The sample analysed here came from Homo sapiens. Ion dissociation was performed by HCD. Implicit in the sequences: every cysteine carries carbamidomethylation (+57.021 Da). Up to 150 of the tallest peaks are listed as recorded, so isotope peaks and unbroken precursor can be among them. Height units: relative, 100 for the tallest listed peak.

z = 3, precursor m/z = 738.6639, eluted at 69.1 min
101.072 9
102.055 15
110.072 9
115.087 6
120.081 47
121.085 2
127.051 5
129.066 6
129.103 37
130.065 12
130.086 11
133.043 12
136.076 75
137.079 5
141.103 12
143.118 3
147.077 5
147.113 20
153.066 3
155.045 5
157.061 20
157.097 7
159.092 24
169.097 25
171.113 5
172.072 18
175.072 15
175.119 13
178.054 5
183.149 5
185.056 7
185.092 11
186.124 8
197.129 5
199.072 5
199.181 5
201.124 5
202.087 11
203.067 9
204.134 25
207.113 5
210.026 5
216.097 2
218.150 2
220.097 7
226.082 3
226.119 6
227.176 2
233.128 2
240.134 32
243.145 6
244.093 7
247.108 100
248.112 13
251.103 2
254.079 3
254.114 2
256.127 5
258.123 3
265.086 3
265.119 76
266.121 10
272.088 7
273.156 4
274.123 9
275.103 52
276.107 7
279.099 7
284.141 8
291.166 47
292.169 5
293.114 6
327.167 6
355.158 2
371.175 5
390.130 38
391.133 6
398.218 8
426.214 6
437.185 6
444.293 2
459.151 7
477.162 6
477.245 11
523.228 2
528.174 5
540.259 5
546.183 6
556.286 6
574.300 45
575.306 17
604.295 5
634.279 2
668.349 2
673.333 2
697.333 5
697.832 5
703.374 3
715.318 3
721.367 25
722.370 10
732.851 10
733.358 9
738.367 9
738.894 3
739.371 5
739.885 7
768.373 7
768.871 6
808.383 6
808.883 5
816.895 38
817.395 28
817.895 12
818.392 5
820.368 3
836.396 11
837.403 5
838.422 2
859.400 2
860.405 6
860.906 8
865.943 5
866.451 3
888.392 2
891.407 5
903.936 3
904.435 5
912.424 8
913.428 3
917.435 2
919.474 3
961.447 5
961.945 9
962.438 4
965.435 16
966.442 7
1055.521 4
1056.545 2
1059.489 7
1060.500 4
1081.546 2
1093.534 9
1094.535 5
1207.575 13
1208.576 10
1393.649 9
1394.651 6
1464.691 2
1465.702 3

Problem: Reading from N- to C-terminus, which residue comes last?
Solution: Lysine, written K.

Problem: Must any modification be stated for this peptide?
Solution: None.

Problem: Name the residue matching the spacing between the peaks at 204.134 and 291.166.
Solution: Difference 87.032, in line with serine (S) (residue mass 87.032).

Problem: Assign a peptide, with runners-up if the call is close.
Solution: EYDSSPAAWNKEDFPWSGK (confidence 0.99)

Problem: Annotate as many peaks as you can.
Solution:
147.113  y1
204.134  y2
291.166  y3
477.245  y4
574.300  y5
721.367  y6
836.396  y7
965.435  y8
1093.534  y9
1207.575  y10
604.295  y10++
1393.649  y11
697.333  y11++
1464.691  y12
732.851  y12++
768.373  y13++
816.895  y14++
860.405  y15++
903.936  y16++
961.447  y17++
293.114  b2
129.103  y1-H2O
130.086  y1-NH3
186.124  y2-H2O
273.156  y3-H2O
556.286  y5-H2O
808.383  y14-NH3++
275.103  b2-H2O
390.130  b3-H2O
477.162  b4-H2O
102.055  a1
265.119  a2
141.103  internal PA-CO
147.077  internal SS-CO
157.061  internal SS-H2O
157.097  internal SP-CO
169.097  internal PA
175.072  internal SS
185.056  internal DS-H2O
185.092  internal SP
203.067  internal DS
240.134  internal PAA
243.145  internal NK
251.103  internal YD-CO
256.127  internal SPA
258.123  internal AW
279.099  internal YD
284.141  internal PW
327.167  internal SPAA
371.175  internal PWS
426.214  internal PAAW
540.259  internal PAAWN
668.349  internal PAAWNK
120.081  imm. F
136.076  imm. Y
159.092  imm. W
121.085  imm. F M+1
137.079  imm. Y M+1
266.121  a2 M+1
276.107  b2-H2O M+1
292.169  y3 M+1
391.133  b3-H2O M+1
575.306  y5 M+1
697.832  y11++ M+1
722.370  y6 M+1
733.358  y12++ M+1
768.871  y13++ M+1
808.883  y14-NH3++ M+1
817.395  y14++ M+1
817.895  y14++ M+2
818.392  y14++ M+3
837.403  y7 M+1
860.906  y15++ M+1
904.435  y16++ M+1
961.945  y17++ M+1
962.438  y17++ M+2
966.442  y8 M+1
1094.535  y9 M+1
1208.576  y10 M+1
1394.651  y11 M+1
1465.702  y12 M+1

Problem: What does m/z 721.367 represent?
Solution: Peak m/z 721.367 -> y6: the last 6 residues (FPWSGK), charge 1+.

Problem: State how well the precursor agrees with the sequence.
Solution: From the calculated m/z, 738.6640, an error of -0.1 ppm follows.